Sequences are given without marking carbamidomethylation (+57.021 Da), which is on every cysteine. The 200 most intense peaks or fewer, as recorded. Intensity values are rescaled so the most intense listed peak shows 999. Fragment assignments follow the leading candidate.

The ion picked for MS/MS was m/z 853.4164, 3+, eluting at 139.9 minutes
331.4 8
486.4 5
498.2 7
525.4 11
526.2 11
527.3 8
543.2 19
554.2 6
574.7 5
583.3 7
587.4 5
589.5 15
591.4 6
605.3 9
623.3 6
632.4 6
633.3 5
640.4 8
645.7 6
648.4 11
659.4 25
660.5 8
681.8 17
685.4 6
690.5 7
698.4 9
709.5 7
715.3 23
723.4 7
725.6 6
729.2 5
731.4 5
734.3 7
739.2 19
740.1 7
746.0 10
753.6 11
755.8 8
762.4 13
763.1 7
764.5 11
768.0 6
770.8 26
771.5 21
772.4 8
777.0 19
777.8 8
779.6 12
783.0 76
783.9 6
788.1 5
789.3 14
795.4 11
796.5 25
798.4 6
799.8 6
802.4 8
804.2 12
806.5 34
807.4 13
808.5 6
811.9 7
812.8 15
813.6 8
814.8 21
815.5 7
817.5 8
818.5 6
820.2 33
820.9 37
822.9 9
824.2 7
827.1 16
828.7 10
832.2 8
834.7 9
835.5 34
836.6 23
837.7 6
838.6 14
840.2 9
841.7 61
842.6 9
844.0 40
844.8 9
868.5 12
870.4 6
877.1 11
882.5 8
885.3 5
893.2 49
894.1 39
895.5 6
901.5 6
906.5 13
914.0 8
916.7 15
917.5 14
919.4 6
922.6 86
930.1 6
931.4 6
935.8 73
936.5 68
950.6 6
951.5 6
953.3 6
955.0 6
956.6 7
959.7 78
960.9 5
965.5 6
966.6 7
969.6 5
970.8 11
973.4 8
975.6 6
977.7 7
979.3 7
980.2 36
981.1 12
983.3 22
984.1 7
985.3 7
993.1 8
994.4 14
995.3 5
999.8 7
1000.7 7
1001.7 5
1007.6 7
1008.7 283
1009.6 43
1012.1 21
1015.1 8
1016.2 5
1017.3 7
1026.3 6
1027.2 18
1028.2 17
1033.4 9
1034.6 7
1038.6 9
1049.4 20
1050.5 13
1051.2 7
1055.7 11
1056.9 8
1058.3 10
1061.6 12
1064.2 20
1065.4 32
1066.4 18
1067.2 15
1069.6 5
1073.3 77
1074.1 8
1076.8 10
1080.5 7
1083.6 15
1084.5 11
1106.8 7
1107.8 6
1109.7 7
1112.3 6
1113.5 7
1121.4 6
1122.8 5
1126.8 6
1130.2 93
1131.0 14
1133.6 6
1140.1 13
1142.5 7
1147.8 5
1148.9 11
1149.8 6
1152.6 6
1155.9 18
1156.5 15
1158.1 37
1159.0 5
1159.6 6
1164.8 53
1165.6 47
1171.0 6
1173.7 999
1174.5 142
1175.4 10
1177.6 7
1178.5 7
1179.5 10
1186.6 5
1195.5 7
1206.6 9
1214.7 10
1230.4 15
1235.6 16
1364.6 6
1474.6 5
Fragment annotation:
659.4 y6
806.5 y7 +F
1049.4 y9 +NE
922.6 y16 2+
980.2 y17 2+ +D
1008.7 y18 2+ +G
1073.3 y19 2+ +E
1130.2 y20 2+ +N
1173.7 y21 2+ +S
783.0 y21 3+
715.3 b7
1065.4 b10-NH3
660.5 y6 isotope
807.4 y7 isotope
1050.5 y9 isotope
1066.4 b10-NH3 isotope
Ranking:
  VISNEGDFGYDALKNEFGNLVEK: 99%
Modified residues: none
Molecular formula: C114H172N28O39
Theoretical neutral mass: 2557.2336 Da
Precursor error: -2.5 ppm
Bonds covered: 9 of 22
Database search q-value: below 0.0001
Measured neutral mass: 2557.227 Da
Order not shown by the fragments: V1-I2, F8-K14, N15-E16, G18-K23

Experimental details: The sample analysed here came from Magallana gigas. The sample: material: gill mitochondria; extract: phosphoprotein-enriched mitochondrial proteins. The proteins underwent trypsin digestion. Precursors were fragmented using CID. Expect fragment mass errors of up to 0.5 m/z.